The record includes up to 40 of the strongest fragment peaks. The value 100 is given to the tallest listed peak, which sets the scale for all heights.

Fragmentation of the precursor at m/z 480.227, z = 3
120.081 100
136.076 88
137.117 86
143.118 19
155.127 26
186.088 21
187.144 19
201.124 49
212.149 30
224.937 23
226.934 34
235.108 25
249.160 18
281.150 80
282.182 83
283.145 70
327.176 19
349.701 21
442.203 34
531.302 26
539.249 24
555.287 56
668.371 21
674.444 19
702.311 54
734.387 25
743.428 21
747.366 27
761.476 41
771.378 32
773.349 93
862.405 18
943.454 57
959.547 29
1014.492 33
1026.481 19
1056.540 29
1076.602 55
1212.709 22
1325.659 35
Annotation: 120.081: imm F; 773.349: y6; 136.076: imm Y; 137.117: y1-H2O; 283.145: a2; 943.454: y8; 702.311: y5; 1014.492: y9; 155.127: y1; 539.249: y4
Call: FYNAGLAYC(cam)HSK(+8)
How sure: almost certain, 99%
Other contenders: none found
Molecular formula: C59[13C]6H91N15[15N]2O18S | Theoretical neutral mass: 1437.6591 Da | Share of listed intensity explained: 40% | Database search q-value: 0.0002 | Protein match: Retinol dehydrogenase 11 (RDH11, Q8TC12) | Residues: 195-206 | Protein's organism: Homo sapiens | Measured neutral mass: 1437.659 Da

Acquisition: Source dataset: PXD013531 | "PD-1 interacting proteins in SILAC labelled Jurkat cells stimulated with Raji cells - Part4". organism=Homo sapiens. Experimental condition: strain: Jurkat T cells with heavy-labelled Raji B cells; material: PD-1-OST affinity-purified complexes from cell lysate; extract: Strep-Tactin affinity purification. The peptides result from digestion with trypsin. Mass spectrometer used: Orbitrap Fusion Lumos. These are deconvoluted peaks, so an ion of higher charge, the precursor included, can appear at its 1+ m/z.